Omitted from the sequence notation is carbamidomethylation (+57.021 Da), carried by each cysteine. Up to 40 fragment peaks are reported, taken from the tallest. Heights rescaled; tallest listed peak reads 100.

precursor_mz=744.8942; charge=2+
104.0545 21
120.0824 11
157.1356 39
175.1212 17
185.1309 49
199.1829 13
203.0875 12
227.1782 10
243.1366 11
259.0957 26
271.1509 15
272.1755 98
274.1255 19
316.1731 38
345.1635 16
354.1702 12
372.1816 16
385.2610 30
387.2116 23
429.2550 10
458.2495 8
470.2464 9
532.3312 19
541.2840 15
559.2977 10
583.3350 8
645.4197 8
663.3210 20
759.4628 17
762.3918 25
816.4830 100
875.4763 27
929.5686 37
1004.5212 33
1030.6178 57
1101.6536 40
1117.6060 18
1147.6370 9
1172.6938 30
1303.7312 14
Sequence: EELIELVEMEVR (prob. 50%) or EELLELVEMEVR (prob. 50%)
Mass alone cannot separate the I and L versions.
Neutral mass: 1487.774 Da
Matched peaks (first sequence):
y8: 1004.5212
y7: 875.4763
b2: 259.0957
y6: 762.3918
Imm-M: 104.0545
y5: 663.3210
y9: 1117.6060
y1: 175.1212
b3: 372.1816
b3-H2O: 354.1702

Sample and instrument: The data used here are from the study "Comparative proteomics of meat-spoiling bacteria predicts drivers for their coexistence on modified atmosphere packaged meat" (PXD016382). Sample details: material: bacterial cells; medium: meat simulation medium; time: exponential growth phase. Proteolysis: trypsin. Fragmentation: HCD; instrument: Q Exactive HF-X.